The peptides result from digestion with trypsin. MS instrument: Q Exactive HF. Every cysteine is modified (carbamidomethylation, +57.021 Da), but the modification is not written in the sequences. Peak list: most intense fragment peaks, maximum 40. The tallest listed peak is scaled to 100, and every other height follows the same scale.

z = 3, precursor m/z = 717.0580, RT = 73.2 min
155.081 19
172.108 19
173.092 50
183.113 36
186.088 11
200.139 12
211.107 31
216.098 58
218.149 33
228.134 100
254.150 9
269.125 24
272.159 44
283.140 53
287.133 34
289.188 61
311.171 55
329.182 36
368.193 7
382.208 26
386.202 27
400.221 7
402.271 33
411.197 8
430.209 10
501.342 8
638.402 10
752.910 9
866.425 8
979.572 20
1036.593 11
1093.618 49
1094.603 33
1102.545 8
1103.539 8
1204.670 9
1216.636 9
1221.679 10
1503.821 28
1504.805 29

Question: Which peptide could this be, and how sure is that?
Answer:
1. INTAVFPGQQGGPLMHVIAAK: 0.99

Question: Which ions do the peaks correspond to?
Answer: 218.149 y_2; 289.188 y_3; 402.271 y_4; 501.342 y_5; 638.402 y_6; 979.572 y_9; 1036.593 y_10; 1093.618 y_11; 1221.679 y_12; 1503.821 y_15; 228.134 b_2; 329.182 b_3; 400.221 b_4; 272.159 y_3-NH3; 1204.670 y_12-NH3; 211.107 b_2-NH3; 311.171 b_3-H2O; 382.208 b_4-H2O; 200.139 a_2; 155.081 internal PG; 173.092 internal TA; 186.088 internal GQ; 216.098 internal NT; 269.125 internal NTA-H2O; 283.140 internal PGQ; 287.133 internal NTA; 386.202 internal NTAV; 411.197 internal PGQQ; 430.209 internal FPGQ

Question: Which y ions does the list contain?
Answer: y2, y3, y4, y5, y6, y9, y10, y11, y12 and y15.